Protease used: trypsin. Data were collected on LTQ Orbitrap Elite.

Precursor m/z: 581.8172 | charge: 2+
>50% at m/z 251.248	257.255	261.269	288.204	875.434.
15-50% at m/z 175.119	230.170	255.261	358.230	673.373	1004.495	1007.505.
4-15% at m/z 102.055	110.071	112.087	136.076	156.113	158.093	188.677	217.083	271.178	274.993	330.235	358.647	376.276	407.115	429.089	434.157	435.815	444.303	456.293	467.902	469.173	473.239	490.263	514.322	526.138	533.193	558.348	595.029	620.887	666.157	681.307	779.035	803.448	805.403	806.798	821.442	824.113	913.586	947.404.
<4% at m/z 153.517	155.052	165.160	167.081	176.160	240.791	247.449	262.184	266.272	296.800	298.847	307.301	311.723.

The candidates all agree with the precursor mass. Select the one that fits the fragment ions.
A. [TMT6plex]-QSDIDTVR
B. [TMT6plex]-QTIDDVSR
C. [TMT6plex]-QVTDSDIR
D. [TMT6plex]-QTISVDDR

Option C: [TMT6plex]-QVTDSDIR. The matched b and y ions number 5 for A, 3 for B, 8 for C and 3 for D.

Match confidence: very likely, 90%
Labelled peaks:
y2 288.204
b6 875.434
y1 175.119
whole tag 230.170
b1 358.230
b4 673.373
y4 490.263
a1 330.235
y7 805.403
b3 558.348
immonium R-NH3 112.087
y2-NH3 271.178
y1-NH3 158.093
y4-NH3 473.239